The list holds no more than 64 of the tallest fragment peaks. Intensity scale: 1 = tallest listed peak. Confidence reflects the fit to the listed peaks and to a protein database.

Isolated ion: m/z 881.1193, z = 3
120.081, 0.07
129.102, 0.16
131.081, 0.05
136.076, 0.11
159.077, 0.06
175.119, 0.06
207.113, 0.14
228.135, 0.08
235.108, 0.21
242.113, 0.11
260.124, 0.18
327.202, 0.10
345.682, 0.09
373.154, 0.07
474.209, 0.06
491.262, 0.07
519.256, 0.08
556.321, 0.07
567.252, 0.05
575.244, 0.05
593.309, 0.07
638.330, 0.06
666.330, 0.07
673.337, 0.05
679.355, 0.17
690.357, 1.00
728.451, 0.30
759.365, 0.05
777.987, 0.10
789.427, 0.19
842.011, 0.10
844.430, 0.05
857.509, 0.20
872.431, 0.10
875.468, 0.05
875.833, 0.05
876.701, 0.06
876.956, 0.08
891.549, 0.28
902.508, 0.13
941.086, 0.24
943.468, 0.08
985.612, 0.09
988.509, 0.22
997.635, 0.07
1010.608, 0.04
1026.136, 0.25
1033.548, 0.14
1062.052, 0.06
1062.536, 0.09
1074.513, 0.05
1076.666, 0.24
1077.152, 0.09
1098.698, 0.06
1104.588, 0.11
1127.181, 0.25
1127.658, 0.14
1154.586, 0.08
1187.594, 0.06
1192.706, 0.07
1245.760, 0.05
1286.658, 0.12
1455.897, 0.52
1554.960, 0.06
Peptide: AYVGGAFPSACGKTNLAMLVPPASYR (highly likely)
Mods: none | Calculated mass: 2640.3192 Da | Taxon: Akkermansia muciniphila | Residues the ladder does not order: A1-Y2, G4-A6, P8-L16, P22-Y25
Fragment ions:
- 120.081: F immonium
- 136.076: Y immonium
- 175.119: y1+
- 207.113: a2+
- 235.108: b2+
- 345.682: y6++
- 491.262: a6+
- 519.256: b6+
- 593.309: y5+
- 638.330: a7+
- 666.330: b7+
- 673.337: y6-NH3+
- 690.357: y6+
- 789.427: y7+
- 902.508: y8+
- 988.509: y19++
- 1033.548: y9+
- 1062.052: y20++
- 1104.588: y10+
- 1154.586: y23++
Likely interfering peptide: SATMTTGLVVQVPLFIKPGEKISVK [z=3] - b2+ 159.077, b3+ 260.124, y8+ 857.509, y9+ 985.612, y11+ 1245.760, y13+ 1455.897, y14+ 1554.960

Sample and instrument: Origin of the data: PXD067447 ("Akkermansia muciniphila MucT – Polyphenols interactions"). Taxon: Akkermansia muciniphila ATCC BAA-835. The sample: strain: MucT (ATCC BAA-835); material: cells; medium: basal medium; treatment: vehicle control; time: 12 h. Digestion protease: trypsin. The mass spectrometer used was Orbitrap Exploris 480, with HCD as the fragmentation method.